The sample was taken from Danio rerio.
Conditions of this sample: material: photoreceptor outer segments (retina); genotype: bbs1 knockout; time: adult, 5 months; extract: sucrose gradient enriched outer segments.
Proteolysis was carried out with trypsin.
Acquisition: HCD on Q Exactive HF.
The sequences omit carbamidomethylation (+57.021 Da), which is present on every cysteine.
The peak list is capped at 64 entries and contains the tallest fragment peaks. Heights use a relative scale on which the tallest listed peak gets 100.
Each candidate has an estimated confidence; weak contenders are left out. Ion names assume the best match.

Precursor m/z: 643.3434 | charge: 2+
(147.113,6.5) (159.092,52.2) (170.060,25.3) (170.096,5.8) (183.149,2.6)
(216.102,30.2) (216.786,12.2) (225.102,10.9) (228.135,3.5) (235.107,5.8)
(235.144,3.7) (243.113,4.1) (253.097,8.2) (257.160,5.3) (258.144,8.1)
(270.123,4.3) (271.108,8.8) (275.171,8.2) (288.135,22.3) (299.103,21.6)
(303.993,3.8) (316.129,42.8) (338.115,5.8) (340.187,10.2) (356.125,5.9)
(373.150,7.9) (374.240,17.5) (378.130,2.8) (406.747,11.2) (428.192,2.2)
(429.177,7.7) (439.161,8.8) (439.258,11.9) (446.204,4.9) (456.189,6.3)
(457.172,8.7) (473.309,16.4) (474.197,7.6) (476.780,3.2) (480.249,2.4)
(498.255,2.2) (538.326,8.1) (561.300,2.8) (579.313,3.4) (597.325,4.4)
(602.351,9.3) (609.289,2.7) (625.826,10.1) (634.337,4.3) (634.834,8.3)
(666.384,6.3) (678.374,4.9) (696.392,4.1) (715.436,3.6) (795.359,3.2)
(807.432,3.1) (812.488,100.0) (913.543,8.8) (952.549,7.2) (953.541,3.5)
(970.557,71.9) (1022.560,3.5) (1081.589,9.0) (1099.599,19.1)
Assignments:
y1	147.113
imm. W	159.092
int VQ	228.135
y2-H2O	257.160
y2-NH3	258.144
y2	275.171
a2	288.135
b2	316.129
int PLE	340.187
b3	373.150
y3	374.240
y7²⁺	406.747
int PLEV	439.258
a4	446.204
b4-H2O	456.189
y4	473.309
b4	474.197
y9-H2O²⁺	476.780
int PLEVV	538.326
y5	602.351
p-H2O²⁺	634.337
p-NH3²⁺	634.834
int PLEVVQ	666.384
y6	715.436
y7	812.488
y8	913.543
y9-H2O	952.549
y9	970.557
y10-H2O	1081.589
y10	1099.599
Candidate sequences: {"WEGTPLEVVQK": 0.99}
Calculated mass: 1284.6714 Da
Mass error: +0.7 ppm
Intensity explained: 68%
Bonds covered: 10 of 10
Taxon: Danio rerio
Residues the ladder does not order: none